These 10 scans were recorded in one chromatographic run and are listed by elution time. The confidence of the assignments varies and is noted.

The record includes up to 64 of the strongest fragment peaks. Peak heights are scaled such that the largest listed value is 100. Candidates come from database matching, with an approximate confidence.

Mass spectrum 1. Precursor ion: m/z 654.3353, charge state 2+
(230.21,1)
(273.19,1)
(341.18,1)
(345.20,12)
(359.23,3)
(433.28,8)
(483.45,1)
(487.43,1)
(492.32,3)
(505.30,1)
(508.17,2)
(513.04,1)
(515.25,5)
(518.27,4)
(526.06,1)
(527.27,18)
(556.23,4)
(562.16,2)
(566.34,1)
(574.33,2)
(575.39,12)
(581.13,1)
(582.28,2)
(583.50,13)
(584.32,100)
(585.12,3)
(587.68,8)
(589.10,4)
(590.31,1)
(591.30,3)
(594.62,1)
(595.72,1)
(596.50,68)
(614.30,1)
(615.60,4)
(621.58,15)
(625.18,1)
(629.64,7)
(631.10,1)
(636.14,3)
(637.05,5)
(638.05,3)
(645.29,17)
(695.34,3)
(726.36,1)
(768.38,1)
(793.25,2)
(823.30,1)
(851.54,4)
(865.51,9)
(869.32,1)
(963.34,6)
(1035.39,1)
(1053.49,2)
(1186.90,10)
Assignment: [TMT6plex]-DGLPRT[Phospho]PSR
Certainty: uncertain
Could also be: [TMT6plex]-DGLPRTPS[Phospho]R [outside chance]
Species: Homo sapiens
Peak annotations (top candidate):
359.23  y3
963.34  y8
345.20  b1
515.25  b3
695.34  y6-H3PO4
865.51  y8-H3PO4
433.28  y8-H3PO4^2+
851.54  b6-H3PO4
518.27  b8-H3PO4^2+
584.32  a4
645.29  p-H2O^2+

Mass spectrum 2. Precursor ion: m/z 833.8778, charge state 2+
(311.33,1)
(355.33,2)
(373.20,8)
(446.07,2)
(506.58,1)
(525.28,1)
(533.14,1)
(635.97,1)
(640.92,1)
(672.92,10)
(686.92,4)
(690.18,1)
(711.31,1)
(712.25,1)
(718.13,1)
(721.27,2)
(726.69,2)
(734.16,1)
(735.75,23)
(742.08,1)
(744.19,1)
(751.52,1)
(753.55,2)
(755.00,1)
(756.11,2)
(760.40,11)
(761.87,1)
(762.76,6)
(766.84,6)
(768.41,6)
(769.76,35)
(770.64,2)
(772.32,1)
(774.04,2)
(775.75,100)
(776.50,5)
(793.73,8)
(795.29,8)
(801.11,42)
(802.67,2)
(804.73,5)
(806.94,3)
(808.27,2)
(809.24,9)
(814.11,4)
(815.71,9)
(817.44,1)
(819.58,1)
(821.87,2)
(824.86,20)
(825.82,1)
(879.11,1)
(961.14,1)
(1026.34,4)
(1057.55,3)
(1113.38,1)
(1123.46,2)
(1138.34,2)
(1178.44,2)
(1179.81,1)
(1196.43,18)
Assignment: [TMT6plex]-SESSTSAFST[Phospho]PTR
Certainty: probable
Could also be: n/a
Modified residues: a TMT 6/10/11-plex tag on the N-terminus and phosphorylation on T10 | Species: Homo sapiens | Stretches of unproven order: S1-F8, S9-T10, P11-R13
Peak annotations:
373.20  y3
1026.34  b8
1196.43  b10-H3PO4
824.86  p-H2O^2+

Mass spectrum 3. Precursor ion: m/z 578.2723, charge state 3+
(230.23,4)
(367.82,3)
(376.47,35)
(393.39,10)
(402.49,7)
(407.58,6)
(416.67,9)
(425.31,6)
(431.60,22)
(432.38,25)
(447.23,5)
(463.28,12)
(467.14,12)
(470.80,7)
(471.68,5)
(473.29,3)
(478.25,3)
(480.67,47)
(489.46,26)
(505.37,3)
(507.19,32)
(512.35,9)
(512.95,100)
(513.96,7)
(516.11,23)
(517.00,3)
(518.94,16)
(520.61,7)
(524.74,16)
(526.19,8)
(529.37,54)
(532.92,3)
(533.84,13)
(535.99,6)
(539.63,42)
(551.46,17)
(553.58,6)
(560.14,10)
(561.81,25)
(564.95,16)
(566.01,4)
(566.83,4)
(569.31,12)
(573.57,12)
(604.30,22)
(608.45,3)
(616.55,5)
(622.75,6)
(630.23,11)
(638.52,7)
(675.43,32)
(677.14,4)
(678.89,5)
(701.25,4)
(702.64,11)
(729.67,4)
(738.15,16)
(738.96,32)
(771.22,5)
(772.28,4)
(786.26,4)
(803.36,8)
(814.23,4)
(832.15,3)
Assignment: [TMT6plex]-S[Phospho]ASAS[Phospho]HQADIK[TMT6plex]
Certainty: uncertain
Could also be: [TMT6plex]-S[Phospho]AS[Phospho]ASHQADIK[TMT6plex] [outside chance]; [TMT6plex]-SAS[Phospho]AS[Phospho]HQADIK[TMT6plex] [outside chance]
Species: Homo sapiens
Peak annotations (top candidate):
376.47  y1
489.46  y2
604.30  y3
675.43  y4
803.36  y5
402.49  y5^2+
470.80  y6^2+
622.75  b9^2+
505.37  y7-H3PO4^2+
480.67  b7-H3PO4^2+
416.67  b6-H3PO4^2+ or y9-H2O^3+

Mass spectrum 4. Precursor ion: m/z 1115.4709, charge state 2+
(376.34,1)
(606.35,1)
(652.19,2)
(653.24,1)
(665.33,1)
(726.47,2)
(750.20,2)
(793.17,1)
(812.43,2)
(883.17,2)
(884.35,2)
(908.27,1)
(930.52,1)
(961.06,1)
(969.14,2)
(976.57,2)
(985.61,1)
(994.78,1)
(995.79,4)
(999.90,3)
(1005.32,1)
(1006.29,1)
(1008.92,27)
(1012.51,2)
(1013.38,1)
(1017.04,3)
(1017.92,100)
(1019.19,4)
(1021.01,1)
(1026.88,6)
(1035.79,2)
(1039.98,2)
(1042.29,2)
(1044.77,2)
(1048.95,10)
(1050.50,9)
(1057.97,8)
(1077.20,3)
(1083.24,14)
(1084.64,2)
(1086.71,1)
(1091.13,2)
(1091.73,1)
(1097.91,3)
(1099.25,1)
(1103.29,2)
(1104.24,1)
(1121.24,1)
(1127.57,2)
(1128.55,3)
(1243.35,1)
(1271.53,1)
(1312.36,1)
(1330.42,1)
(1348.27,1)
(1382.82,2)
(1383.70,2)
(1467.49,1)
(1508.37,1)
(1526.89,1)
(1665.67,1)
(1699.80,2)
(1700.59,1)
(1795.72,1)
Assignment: [TMT6plex]-THS[Phospho]DAS[Phospho]DDEAFTTSK[TMT6plex]
Certainty: uncertain
Could also be: [TMT6plex]-T[Phospho]HSDAS[Phospho]DDEAFTTSK[TMT6plex] [uncertain]
Species: Homo sapiens
Peak annotations (top candidate):
1012.51  y7
1127.57  y8
750.20  b4
652.19  b4-H3PO4
1005.32  b7-H3PO4
1467.49  b11-H3PO4
1013.38  y7 isotope

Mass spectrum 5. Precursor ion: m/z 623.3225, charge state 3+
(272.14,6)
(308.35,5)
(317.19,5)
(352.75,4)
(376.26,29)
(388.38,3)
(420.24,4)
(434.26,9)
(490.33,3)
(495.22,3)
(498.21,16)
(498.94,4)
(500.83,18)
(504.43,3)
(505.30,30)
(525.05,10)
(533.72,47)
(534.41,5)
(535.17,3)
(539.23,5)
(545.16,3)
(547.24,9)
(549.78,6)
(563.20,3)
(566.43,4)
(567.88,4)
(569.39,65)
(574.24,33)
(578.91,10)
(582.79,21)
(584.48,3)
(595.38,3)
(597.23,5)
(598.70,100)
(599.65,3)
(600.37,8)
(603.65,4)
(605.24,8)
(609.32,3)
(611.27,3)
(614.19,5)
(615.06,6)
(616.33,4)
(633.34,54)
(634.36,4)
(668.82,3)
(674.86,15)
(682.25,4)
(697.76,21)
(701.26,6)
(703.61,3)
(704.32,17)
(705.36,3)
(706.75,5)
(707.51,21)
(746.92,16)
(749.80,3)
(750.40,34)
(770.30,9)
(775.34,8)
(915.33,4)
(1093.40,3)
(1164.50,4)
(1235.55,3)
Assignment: [TMT6plex]-EATGLS[Phospho]PQAAQEK[TMT6plex]
Certainty: secure
Could also be: n/a
Modified residues: a TMT 6/10/11-plex tag on the N-terminus, phosphorylation on S6 and a TMT 6/10/11-plex tag on K13 | Species: Homo sapiens | Stretches of unproven order: E1-L5, P7-Q8
Peak annotations:
376.26  y1
505.30  y2
633.34  y3
317.19  y3^2+
704.32  y4
352.75  y4^2+
775.34  y5
500.83  y7^2+
584.48  y8^2+
1093.40  b8
547.24  b8^2+
1164.50  b9
582.79  b9^2+
1235.55  b10
682.25  b11^2+
746.92  b12^2+
616.33  y3-NH3
770.30  b6-H3PO4
434.26  b7-H3PO4^2+
498.21  b8-H3PO4^2+
533.72  b9-H3PO4^2+
574.24  b9-H2O^2+
569.39  b10-H3PO4^2+
697.76  b12-H3PO4^2+
634.36  y3 isotope
705.36  y4 isotope

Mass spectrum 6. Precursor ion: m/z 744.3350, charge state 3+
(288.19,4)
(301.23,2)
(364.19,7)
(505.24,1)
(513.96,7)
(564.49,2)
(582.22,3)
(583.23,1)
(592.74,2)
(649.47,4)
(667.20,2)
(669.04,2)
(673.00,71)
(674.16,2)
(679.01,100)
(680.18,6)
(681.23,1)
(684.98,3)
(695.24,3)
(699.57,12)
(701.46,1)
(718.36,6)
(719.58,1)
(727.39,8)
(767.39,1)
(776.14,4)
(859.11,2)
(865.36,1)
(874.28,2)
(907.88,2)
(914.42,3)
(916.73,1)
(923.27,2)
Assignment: [TMT6plex]-APS[Phospho]DSS[Phospho]LGTPSDGRPELR
Certainty: favoured
Could also be: [TMT6plex]-APSDS[Phospho]S[Phospho]LGTPSDGRPELR [outside chance]; [TMT6plex]-APS[Phospho]DS[Phospho]SLGTPSDGRPELR [outside chance]
Species: Homo sapiens
Peak annotations (top candidate):
288.19  y2
364.19  y6^2+
513.96  y9^2+
592.74  y11^2+
649.47  y12^2+
301.23  b1
695.24  b11^2+
582.22  b4-H3PO4
859.11  b15-H3PO4^2+
583.23  b4-H3PO4 isotope

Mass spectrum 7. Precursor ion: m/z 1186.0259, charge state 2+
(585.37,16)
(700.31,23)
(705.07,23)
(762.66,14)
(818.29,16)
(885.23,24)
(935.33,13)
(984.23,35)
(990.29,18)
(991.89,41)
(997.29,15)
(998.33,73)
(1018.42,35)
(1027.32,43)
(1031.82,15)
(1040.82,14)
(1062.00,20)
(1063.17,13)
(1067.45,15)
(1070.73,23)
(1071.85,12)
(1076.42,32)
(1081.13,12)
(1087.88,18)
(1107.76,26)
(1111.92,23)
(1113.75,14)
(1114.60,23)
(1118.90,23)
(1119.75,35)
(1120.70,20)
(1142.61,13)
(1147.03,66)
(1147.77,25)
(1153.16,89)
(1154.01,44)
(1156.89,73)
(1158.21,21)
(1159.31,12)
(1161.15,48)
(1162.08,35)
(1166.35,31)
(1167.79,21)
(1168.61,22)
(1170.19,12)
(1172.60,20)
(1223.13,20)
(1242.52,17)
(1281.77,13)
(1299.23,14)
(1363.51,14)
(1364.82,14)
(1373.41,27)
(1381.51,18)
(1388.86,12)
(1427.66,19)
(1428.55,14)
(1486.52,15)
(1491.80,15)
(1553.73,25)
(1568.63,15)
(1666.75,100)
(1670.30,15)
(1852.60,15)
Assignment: [TMT6plex]-NLQDGQIS[Phospho]DTGDLGEDIASN
Certainty: favoured
Could also be: [TMT6plex]-NLQDGQISDT[Phospho]GDLGEDIASN [outside chance]
Species: Homo sapiens
Peak annotations (top candidate):
705.07  y7
818.29  y8
990.29  y10
1373.41  y13
1486.52  y14
585.37  b3
700.31  b4
885.23  b6
998.33  b7
1381.51  b10
1553.73  b12
1666.75  b13
1852.60  b15
1067.45  b8-H3PO4
1363.51  b10-H2O
1568.63  b13-H3PO4

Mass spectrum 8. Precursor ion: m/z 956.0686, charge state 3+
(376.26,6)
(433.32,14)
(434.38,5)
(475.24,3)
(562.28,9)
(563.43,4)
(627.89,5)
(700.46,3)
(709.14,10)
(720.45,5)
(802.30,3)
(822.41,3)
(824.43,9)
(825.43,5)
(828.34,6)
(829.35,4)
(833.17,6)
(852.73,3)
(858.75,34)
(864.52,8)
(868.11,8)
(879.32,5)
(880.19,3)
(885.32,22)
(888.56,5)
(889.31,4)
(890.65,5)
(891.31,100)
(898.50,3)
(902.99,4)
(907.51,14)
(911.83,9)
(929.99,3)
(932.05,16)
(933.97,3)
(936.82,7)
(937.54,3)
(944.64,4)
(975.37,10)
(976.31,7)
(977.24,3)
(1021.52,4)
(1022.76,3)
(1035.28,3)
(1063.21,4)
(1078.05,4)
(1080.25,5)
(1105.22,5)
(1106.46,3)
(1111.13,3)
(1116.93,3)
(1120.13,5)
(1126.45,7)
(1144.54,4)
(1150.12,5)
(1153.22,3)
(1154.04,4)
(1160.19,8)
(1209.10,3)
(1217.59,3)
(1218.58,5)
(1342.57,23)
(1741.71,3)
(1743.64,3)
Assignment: [TMT6plex]-LVEEQFSSS[Phospho]S[Phospho]EEGDEDFEGK[TMT6plex]
Certainty: outside chance
Could also be: [TMT6plex]-LVEEQFSS[Phospho]SS[Phospho]EEGDEDFEGK[TMT6plex] [outside chance]; [TMT6plex]-LVEEQFS[Phospho]SSS[Phospho]EEGDEDFEGK[TMT6plex] [outside chance]; [TMT6plex]-LVEEQFSS[Phospho]S[Phospho]SEEGDEDFEGK[TMT6plex] [outside chance]
Species: Homo sapiens
Peak annotations (top candidate):
376.26  y1
433.32  y2
562.28  y3
709.14  y4
824.43  y5
627.89  y9^2+
902.99  y13^2+
700.46  b4
828.34  b5
975.37  b6
1741.71  b12
1217.59  b18^2+
1218.58  b9-H3PO4
822.41  b12-H3PO4^2+
891.31  b13-H2O^2+
434.38  y2 isotope
825.43  y5 isotope
976.31  b6 isotope

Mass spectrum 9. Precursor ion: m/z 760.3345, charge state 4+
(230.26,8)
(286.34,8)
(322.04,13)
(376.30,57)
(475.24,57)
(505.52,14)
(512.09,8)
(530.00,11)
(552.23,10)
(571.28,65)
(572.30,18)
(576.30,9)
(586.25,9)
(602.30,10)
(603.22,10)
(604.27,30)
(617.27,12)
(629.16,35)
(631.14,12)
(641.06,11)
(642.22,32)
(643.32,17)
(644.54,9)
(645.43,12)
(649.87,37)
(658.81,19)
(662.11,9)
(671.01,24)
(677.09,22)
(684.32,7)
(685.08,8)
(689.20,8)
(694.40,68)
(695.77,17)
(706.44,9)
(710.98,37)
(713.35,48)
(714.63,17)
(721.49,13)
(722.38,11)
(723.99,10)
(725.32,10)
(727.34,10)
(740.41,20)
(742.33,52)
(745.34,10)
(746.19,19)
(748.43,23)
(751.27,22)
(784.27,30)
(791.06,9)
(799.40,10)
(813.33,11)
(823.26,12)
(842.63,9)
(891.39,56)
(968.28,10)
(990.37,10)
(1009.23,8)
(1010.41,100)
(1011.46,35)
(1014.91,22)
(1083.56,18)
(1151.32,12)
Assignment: [TMT6plex]-NLDPDPEPPS[Phospho]PDS[Phospho]PTETFAAPAEVR
Certainty: uncertain
Could also be: [TMT6plex]-NLDPDPEPPSPDS[Phospho]PT[Phospho]ETFAAPAEVR [outside chance]; [TMT6plex]-NLDPDPEPPSPDS[Phospho]PTET[Phospho]FAAPAEVR [outside chance]; [TMT6plex]-NLDPDPEPPS[Phospho]PDSPT[Phospho]ETFAAPAEVR [outside chance]
Species: Homo sapiens
Peak annotations (top candidate):
571.28  y5
286.34  y5^2+
642.22  y6
713.35  y7
1014.91  y18^2+
784.27  b5
1010.41  b7
990.37  b16-H3PO4^2+
643.32  y6 isotope
1011.46  b7 isotope

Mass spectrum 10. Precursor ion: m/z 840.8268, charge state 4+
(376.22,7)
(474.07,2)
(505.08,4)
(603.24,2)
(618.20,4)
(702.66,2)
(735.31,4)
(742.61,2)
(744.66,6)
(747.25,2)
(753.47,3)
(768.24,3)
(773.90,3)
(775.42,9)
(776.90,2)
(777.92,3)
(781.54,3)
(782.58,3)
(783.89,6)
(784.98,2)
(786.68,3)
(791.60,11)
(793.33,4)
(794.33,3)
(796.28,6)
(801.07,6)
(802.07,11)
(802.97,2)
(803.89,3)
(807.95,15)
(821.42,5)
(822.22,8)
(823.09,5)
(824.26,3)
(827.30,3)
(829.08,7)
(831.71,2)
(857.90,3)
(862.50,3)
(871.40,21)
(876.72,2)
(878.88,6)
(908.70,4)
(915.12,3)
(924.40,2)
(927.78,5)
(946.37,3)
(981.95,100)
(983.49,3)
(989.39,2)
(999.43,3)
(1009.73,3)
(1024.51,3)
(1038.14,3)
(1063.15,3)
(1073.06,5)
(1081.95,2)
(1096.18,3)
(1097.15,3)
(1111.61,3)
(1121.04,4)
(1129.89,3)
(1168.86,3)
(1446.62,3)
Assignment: [Acetyl]-MDTDLYDEFGNYIGPELDS[Phospho]DEDDDELGR
Certainty: probable
Could also be: n/a
Modified residues: acetylation on the N-terminus and phosphorylation on S19 | Species: Homo sapiens | Stretches of unproven order: M1-D4, Y6-I13, G14-R28
Peak annotations:
871.40  y15^2+
505.08  b4
618.20  b5
822.22  y15-H3PO4^2+

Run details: Organism of origin: Homo sapiens. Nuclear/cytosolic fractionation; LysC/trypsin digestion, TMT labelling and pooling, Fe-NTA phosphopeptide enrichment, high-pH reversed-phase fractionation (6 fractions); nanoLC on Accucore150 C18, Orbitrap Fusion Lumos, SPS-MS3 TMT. The protease here was trypsin. How were the spectra acquired? On Orbitrap Fusion Lumos, using CID. Fragment masses are of low resolution, good to about 0.5 m/z.